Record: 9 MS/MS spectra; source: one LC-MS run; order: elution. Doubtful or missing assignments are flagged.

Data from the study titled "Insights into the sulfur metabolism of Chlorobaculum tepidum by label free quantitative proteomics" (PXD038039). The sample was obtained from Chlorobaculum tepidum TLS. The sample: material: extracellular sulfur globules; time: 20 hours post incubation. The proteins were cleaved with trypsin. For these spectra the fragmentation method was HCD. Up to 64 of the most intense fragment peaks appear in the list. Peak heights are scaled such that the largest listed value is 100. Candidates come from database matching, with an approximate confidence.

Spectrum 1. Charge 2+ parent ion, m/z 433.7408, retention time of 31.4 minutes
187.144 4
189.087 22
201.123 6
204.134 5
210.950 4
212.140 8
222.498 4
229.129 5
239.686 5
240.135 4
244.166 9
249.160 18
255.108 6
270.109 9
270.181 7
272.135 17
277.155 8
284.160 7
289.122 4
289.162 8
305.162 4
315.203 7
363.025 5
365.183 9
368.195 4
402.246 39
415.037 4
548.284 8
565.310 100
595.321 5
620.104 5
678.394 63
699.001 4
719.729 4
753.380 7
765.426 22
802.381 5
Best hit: TSLYLNR - probable, 95%
Chemical formula: C38H63N11O12
Theoretical neutral mass: 865.4658 Da
Intensity explained: 70%
Backbone bonds with an ion: 5 of 6
Species: Chlorobaculum tepidum
Order not shown by the fragments: N6-R7
Peak assignments:
* 189.087 = b2
* 201.123 = internal-SL
* 249.160 = internal-LY-CO
* 272.135 = y2-NH3
* 277.155 = internal-LY
* 284.160 = b3-H2O
* 289.162 = y2
* 402.246 = y3
* 548.284 = y4-NH3
* 565.310 = y4
* 678.394 = y5
* 765.426 = y6

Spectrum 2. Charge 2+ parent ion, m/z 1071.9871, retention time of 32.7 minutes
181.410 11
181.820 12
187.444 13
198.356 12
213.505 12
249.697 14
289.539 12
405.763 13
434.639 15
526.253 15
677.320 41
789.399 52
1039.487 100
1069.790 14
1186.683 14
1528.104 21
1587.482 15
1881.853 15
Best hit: none found

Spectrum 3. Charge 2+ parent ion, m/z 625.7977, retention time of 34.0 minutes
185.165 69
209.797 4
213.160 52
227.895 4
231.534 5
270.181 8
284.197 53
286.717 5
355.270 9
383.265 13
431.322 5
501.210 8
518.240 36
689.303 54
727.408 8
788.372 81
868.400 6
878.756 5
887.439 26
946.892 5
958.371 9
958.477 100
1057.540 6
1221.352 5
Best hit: not identified

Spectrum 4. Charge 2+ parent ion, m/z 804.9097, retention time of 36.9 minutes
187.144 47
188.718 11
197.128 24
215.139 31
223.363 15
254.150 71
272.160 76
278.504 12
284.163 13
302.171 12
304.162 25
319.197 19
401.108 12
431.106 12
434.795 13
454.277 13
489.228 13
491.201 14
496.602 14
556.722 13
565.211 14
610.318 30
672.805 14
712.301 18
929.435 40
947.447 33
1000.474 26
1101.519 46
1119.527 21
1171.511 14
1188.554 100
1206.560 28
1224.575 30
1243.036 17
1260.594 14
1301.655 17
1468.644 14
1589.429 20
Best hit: unknown

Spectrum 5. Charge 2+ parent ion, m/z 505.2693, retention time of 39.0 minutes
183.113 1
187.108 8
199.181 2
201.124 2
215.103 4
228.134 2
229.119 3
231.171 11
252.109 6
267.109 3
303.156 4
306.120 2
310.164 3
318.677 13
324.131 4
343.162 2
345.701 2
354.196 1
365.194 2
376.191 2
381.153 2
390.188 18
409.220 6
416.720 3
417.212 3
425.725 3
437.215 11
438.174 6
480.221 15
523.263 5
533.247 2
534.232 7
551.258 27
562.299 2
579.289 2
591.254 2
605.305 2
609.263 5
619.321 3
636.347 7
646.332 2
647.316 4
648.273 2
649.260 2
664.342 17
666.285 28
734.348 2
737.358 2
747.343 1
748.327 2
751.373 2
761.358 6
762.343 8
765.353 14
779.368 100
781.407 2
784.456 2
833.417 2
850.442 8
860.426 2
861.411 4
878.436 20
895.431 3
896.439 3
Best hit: LIEYTQSR - outside chance, 35%; or something else - favoured, 65%
Peak assignments:
* 199.181 = a2
* 765.353 = y6-H2O
* 878.436 = y7-H2O
* 896.439 = y7

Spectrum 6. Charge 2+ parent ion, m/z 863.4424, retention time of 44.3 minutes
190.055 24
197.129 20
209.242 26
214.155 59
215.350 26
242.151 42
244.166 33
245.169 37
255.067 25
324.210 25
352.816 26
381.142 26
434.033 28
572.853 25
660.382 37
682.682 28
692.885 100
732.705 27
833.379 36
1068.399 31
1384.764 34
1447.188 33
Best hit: not identified

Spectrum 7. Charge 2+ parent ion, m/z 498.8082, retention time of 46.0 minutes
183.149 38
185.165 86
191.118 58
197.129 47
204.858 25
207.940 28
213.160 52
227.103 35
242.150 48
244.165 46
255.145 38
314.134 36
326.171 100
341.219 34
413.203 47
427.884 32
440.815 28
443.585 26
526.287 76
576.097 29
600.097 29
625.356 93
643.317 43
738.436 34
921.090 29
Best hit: no peptide assigned

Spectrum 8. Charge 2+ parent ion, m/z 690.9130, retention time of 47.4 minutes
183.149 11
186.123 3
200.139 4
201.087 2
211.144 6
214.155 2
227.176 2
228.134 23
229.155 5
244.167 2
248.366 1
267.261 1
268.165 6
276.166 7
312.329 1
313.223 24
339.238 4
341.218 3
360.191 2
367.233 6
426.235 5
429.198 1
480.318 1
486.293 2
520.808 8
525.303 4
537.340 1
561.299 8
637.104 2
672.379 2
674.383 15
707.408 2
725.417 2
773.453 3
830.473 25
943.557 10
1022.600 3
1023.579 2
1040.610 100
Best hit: LPGVIIEIENKR - outside chance, 30%; or something else - favoured, 70%
Peak assignments:
* 183.149 = a2
* 211.144 = b2
* 268.165 = b3
* 339.238 = a4
* 367.233 = b4
* 480.318 = b5

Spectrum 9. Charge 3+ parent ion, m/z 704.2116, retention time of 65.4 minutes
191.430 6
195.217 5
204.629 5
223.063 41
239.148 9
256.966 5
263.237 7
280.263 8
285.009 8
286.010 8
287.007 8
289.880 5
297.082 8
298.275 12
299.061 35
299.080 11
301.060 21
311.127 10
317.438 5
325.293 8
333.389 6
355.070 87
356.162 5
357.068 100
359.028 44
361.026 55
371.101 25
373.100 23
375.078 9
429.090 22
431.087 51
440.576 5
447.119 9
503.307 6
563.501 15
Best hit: no reliable match